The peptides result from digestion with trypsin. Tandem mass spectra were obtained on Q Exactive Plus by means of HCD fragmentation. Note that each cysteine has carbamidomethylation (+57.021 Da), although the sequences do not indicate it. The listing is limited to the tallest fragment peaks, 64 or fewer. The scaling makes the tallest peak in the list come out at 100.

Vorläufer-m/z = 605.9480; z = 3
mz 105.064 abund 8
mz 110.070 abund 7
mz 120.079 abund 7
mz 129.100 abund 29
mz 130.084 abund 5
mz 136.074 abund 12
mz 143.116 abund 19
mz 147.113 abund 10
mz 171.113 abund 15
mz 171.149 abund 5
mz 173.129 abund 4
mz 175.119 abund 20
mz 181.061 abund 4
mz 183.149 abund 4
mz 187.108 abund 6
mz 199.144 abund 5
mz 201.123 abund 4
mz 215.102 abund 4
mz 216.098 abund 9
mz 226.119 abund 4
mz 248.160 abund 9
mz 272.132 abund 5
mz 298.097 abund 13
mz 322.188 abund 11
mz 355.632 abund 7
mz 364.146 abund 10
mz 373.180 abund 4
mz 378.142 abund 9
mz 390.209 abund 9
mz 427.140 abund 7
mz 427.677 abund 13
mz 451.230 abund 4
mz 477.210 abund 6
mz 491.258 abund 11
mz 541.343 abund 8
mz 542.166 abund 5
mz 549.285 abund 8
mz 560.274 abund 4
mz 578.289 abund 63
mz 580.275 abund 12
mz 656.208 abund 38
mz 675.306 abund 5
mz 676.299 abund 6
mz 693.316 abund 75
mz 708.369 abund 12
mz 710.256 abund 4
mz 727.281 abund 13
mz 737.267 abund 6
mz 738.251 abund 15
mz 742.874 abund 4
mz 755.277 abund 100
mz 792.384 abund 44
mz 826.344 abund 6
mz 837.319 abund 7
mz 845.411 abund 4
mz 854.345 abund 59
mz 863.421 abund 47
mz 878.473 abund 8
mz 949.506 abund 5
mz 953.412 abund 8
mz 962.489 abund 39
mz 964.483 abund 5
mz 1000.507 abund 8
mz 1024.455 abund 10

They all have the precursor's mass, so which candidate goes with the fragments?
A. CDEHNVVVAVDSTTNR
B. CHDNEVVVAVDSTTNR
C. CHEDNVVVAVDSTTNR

Choose C, CHEDNVVVAVDSTTNR. Matches (b and y ions) = 17 for A, 17 for B and 19 for C.

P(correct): 0.99
Annotated peaks:
| m/z | ion |
|---|---|
| 175.119 | y1+ |
| 390.209 | y3+ |
| 491.258 | y4+ |
| 578.289 | y5+ |
| 693.316 | y6+ |
| 792.384 | y7+ |
| 863.421 | y8+ |
| 962.489 | y9+ |
| 298.097 | b2+ |
| 427.140 | b3+ |
| 542.166 | b4+ |
| 656.208 | b5+ |
| 755.277 | b6+ |
| 378.142 | b6++ |
| 854.345 | b7+ |
| 427.677 | b7++ |
| 953.412 | b8+ |
| 477.210 | b8++ |
| 1024.455 | b9+ |
| 272.132 | y2-NH3+ |
| 373.180 | y3-NH3+ |
| 560.274 | y5-H2O+ |
| 675.306 | y6-H2O+ |
| 845.411 | y8-H2O+ |
| 737.267 | b6-H2O+ |
| 738.251 | b6-NH3+ |
| 837.319 | b7-NH3+ |
| 727.281 | a6+ |
| 171.113 | VA internal |
| 171.149 | VV-CO internal |
| 187.108 | VD-CO internal |
| 199.144 | VV internal |
| 215.102 | VD internal |
| 216.098 | TN internal |
| 110.070 | immonium H |